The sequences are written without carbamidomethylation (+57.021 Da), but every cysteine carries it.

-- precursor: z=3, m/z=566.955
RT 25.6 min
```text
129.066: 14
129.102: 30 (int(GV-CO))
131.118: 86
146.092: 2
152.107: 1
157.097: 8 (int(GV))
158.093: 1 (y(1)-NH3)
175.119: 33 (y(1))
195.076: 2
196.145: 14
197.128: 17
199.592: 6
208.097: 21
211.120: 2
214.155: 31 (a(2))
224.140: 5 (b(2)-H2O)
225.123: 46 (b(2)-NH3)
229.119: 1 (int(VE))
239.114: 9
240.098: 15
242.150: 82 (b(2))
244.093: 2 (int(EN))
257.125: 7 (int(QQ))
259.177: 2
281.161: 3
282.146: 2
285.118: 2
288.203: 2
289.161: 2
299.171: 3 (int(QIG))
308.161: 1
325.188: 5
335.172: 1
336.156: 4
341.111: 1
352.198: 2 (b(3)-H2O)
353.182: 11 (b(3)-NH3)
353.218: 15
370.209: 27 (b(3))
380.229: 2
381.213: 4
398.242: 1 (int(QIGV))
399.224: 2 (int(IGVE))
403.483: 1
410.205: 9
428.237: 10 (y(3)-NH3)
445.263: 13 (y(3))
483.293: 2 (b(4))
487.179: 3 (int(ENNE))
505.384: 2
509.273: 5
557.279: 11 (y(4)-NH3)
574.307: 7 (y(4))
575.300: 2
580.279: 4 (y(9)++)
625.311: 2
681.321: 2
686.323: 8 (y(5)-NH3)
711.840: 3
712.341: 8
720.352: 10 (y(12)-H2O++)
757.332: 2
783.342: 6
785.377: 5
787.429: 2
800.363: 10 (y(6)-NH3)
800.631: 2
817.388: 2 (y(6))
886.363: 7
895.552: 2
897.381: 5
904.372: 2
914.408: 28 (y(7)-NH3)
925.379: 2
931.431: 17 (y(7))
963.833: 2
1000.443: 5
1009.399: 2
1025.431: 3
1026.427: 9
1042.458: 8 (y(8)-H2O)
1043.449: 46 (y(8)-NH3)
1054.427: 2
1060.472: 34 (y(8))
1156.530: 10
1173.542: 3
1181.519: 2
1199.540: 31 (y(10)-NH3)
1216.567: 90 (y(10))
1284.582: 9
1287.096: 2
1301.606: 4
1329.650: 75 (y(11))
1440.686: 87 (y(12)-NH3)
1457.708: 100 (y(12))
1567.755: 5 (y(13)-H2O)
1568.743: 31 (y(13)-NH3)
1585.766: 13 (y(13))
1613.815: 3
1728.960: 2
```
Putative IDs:
1) LQQIGVENNEENRR (prob. 99%)
Modifications: none
Monoisotopic mass: 1697.8445 Da
Protein's organism: Schistosoma mansoni
Neutral mass: 1697.843 Da

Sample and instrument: This one is from Schistosoma mansoni. The study maps the proteins of the esophagus and gut of adult Schistosoma mansoni to find vaccine candidates targeted by protective immunity. Dissected esophageal fragments and male heads were compared by shotgun proteomics with the posterior third of the male body, used as a reference proteome for relative quantification. Conditions of this sample: material: esophageal fragment; time: adult, 45 days after mouse infection. The proteins were cleaved with trypsin.